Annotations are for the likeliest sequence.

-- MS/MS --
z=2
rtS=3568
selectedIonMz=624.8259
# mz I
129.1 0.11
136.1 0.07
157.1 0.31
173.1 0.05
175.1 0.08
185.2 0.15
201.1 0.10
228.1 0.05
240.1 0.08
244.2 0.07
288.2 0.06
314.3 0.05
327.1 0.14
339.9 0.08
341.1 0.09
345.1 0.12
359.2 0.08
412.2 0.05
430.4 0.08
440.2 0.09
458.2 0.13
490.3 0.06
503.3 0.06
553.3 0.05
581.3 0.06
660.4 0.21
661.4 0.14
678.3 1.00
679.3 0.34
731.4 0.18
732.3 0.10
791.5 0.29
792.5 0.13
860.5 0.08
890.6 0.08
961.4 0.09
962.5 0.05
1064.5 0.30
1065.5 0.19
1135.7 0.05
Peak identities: 175.1 y(1); 359.2 y(3); 490.3 y(4); 660.4 y(6); 731.4 y(7); 860.5 y(8); 1064.5 y(10); 185.2 b(2); 890.6 b(9); 341.1 y(3)-H2O; 157.1 a(2); 961.4 b(10) or y(9); 732.3 y(7) 13C; 1065.5 y(10) 13C
Assignment: AICTEAGLMALR, almost certain
PTMs: none; Formula: C52H93N15O16S2; Monoisotopic mass: 1247.6366 Da; Matched intensity: 36%; Bonds covered: 7 of 11; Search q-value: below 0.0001

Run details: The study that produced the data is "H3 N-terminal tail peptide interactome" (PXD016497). The material is from Xenopus laevis. The enzyme used for digestion was trypsin. Fragmentation: HCD; instrument: Orbitrap Fusion. The fragment scans are low resolution (about ±0.5 m/z).